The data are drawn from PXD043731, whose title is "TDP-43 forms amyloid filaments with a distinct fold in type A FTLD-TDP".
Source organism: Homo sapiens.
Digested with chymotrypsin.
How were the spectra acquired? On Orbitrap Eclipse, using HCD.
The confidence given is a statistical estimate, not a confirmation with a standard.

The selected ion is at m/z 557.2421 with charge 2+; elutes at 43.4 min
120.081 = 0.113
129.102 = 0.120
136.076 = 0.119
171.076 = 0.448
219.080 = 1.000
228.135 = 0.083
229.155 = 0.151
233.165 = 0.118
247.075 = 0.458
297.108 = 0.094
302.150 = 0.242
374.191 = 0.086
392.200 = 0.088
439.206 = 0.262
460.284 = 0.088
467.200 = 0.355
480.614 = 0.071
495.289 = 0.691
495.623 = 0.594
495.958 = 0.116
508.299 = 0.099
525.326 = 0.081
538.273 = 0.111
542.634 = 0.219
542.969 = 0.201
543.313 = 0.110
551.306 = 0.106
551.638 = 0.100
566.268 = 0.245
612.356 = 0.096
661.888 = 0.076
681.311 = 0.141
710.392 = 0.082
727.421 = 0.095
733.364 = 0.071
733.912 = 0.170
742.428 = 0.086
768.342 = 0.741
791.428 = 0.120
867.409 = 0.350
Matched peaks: 302.150 is y2+ +PW, 439.206 is y3+ +H, 681.311 is y5+ +NQ, 768.342 is y6+ +S, 867.409 is y7+ +V, 247.075 is b2+ +DM, 219.080 is a2+, 467.200 is int. SNQH
Hits: {"DMVSNQHPW": "confident"}
PTMs: none
Chemical formula: C48H68N14O15S
Monoisotopic mass: 1112.4709 Da
Precursor mass error: -1.1 ppm
Cleavages seen: 5 of 8
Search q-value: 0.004
Source protein: Glutamine synthetase (GLUL, P15104)
Organism: Homo sapiens
Termini: one end was not made by the enzyme
Order not fixed by the main ion series: D1-M2, N5-Q6, P8-W9